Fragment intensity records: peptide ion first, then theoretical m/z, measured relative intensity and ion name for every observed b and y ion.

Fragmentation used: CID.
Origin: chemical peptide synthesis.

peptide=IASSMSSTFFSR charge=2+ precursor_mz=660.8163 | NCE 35
185.1284 ... 1 b(2), 262.1510 ... 6 y(2), 272.1605 ... 5 b(3), 359.1925 ... 6 b(4), 372.6874 ... 1 y(6)^2,
409.2194 ... 14 y(3), 416.2034 ... 1 y(7)^2, 481.7237 ... 4 y(8)^2, 490.2330 ... 15 b(5), 525.2397 ... 1 y(9)^2,
556.2878 ... 14 y(4), 568.7557 ... 39 y(10)^2, 577.2650 ... 5 b(6), 604.2742 ... 18 y(11)^2, 657.3355 ... 2 y(5),
744.3675 ... 30 y(6), 765.3447 ... 2 b(8), 831.3995 ... 100 y(7), 912.4131 ... 4 b(9), 962.4400 ... 46 y(8),
1049.4720 ... 18 y(9), 1059.4816 ... 4 b(10), 1136.5040 ... 41 y(10), 1146.5135 ... 1 b(11), 1207.5413 ... 4 y(11)

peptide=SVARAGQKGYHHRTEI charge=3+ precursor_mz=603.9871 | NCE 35
187.1077 ... 2 b(2), 243.1452 ... 1 b(5)^2, 258.1448 ... 1 b(3), 271.6559 ... 1 b(6)^2, 328.1797 ... 5 y(5)^2,
362.1922 ... 1 y(3), 396.7092 ... 25 y(6)^2, 399.7327 ... 1 b(8)^2, 414.2459 ... 5 b(4), 428.2434 ... 9 b(9)^2,
478.2408 ... 4 y(7)^2, 485.2831 ... 1 b(5), 506.7516 ... 51 y(8)^2, 509.7751 ... 16 b(10)^2, 518.2933 ... 16 y(4),
542.3045 ... 7 b(6), 570.7991 ... 8 y(9)^2, 578.3045 ... 100 b(11)^2, 646.8340 ... 19 b(12)^2, 655.3522 ... 62 y(5),
663.3391 ... 4 y(11)^2, 670.3631 ... 18 b(7), 698.8577 ... 2 y(12)^2, 724.8845 ... 12 b(13)^2, 775.4084 ... 1 b(14)^2,
776.9082 ... 1 y(13)^2, 792.4111 ... 26 y(6), 798.4581 ... 42 b(8), 812.4268 ... 19 y(14)^2, 839.9297 ... 15 b(15)^2,
855.4796 ... 6 b(9), 955.4744 ... 8 y(7), 1012.4959 ... 12 y(8), 1018.5428 ... 12 b(10), 1140.5908 ... 1 y(9)

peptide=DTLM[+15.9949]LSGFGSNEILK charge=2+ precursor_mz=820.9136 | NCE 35
260.1969 ... 8 y(2), 330.1660 ... 5 b(3), 373.2809 ... 10 y(3), 380.7136 ... 2 y(7)^2, 454.2478 ... 2 y(8)^2,
477.2014 ... 24 b(4), 502.3235 ... 8 y(4), 526.2745 ... 8 y(10)^2, 582.8166 ... 2 y(11)^2, 590.2854 ... 28 b(5),
616.3665 ... 16 y(5), 656.3343 ... 28 y(12)^2, 677.3174 ... 36 b(6), 703.3985 ... 26 y(6), 712.8763 ... 31 y(13)^2,
734.3389 ... 13 b(7), 760.4199 ... 100 y(7), 763.4001 ... 7 y(14)^2, 881.4073 ... 48 b(8), 907.4883 ... 32 y(8),
938.4288 ... 21 b(9), 964.5098 ... 94 y(9), 1025.4608 ... 7 b(10), 1051.5419 ... 93 y(10), 1139.5038 ... 5 b(11),
1164.6259 ... 45 y(11), 1268.5464 ... 8 b(12), 1311.6613 ... 9 y(12), 1381.6304 ... 19 b(13), 1424.7454 ... 1 y(13),
1494.7145 ... 18 b(14)

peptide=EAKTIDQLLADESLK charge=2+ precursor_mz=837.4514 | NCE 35
260.1969 ... 1 y(2), 329.1819 ... 4 b(3), 347.2289 ... 9 y(3), 388.2134 ... 1 y(7)^2, 430.2296 ... 6 b(4),
450.2453 ... 1 b(8)^2, 476.2715 ... 31 y(4), 508.7848 ... 2 y(9)^2, 542.3058 ... 1 b(10)^2, 543.3137 ... 10 b(5),
566.2982 ... 1 y(10)^2, 591.2985 ... 20 y(5), 599.8193 ... 1 b(11)^2, 658.3406 ... 59 b(6), 662.3356 ... 47 y(6),
673.3641 ... 1 y(12)^2, 707.8566 ... 1 b(13)^2, 737.4116 ... 42 y(13)^2, 764.3987 ... 3 b(14)^2, 772.9302 ... 35 y(14)^2,
775.4196 ... 33 y(7), 786.3992 ... 5 b(7), 888.5037 ... 22 y(8), 899.4833 ... 7 b(8), 1012.5673 ... 10 b(9),
1016.5623 ... 100 y(9), 1083.6045 ... 9 b(10), 1131.5892 ... 58 y(10), 1198.6313 ... 20 b(11), 1244.6732 ... 35 y(11),
1327.6740 ... 12 b(12), 1345.7209 ... 43 y(12), 1414.7061 ... 1 b(13), 1473.8159 ... 1 y(13), 1527.7900 ... 6 b(14),
1544.8530 ... 1 y(14)

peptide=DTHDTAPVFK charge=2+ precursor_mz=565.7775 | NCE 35
217.0819 ... 1 b(2), 281.1734 ... 1 y(5)^2, 294.1812 ... 7 y(2), 331.6972 ... 1 y(6)^2, 354.1408 ... 7 b(3),
369.6563 ... 1 b(7)^2, 389.2107 ... 1 y(7)^2, 393.2496 ... 1 y(3), 419.1905 ... 1 b(8)^2, 457.7402 ... 100 y(8)^2,
469.1678 ... 10 b(4), 490.3024 ... 13 y(4), 492.7247 ... 1 b(9)^2, 508.2640 ... 54 y(9)^2, 561.3395 ... 1 y(5),
570.2155 ... 1 b(5), 641.2526 ... 8 b(6), 662.3872 ... 18 y(6), 738.3053 ... 1 b(7), 777.4141 ... 39 y(7),
837.3737 ... 8 b(8), 914.4730 ... 4 y(8), 984.4421 ... 6 b(9)